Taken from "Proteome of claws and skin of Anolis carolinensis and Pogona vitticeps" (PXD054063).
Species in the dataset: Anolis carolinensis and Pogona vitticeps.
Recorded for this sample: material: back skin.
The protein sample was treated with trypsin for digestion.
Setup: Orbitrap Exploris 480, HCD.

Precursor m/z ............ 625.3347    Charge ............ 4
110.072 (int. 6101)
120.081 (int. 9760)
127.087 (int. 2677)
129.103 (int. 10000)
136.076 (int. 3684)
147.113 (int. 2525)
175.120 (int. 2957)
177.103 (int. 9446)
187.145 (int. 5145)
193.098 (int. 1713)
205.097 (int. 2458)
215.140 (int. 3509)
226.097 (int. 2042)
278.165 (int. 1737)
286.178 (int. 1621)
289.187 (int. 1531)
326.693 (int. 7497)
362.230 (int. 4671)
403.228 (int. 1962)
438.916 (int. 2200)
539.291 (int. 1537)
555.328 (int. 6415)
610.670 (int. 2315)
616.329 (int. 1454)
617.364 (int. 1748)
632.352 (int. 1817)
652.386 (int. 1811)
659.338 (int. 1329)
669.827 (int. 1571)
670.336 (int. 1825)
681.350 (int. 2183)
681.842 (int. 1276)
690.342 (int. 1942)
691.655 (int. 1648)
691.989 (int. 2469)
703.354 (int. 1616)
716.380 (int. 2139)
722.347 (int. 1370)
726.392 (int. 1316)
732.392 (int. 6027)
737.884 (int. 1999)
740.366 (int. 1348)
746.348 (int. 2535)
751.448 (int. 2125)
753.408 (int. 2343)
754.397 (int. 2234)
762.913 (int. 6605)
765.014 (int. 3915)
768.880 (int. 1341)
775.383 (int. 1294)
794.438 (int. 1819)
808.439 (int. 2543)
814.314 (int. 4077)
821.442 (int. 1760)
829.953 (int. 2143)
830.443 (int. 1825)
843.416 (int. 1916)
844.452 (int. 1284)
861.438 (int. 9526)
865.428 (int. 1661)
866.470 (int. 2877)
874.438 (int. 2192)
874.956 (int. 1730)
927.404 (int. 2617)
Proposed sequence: LGRVEPVDSSKLNEIEDTLNAAK (confident)
Chemical formula: C106H180N30O39
Calculated mass: 2497.3024 Da
Matched intensity: 40%
Bond coverage: 11 of 22
Protein: Laminin subunit gamma-1 (LAMC1, A0ABM5G9A8)
Residues: 1515-1537
Protein's organism: Pogona vitticeps
Interpreted peaks: 129.103: y1-18 | 861.438: y8 | 326.693: b6^2+ | 762.913: b14^2+ | 555.328: b5 | 732.392: y7 | 866.470: b8 | 147.113: y1 | 754.397: b14-17^2+ | 874.438: y16^2+ | 751.448: b7 | 403.228: y4 | 843.416: y8-18 | 632.352: b12-18^2+ | 652.386: b6 | 617.364: y6 | 278.165: b5^2+ | 874.956: b16-18^2+ | 865.428: y16-18^2+ | 289.187: y3 | 616.329: y17^3+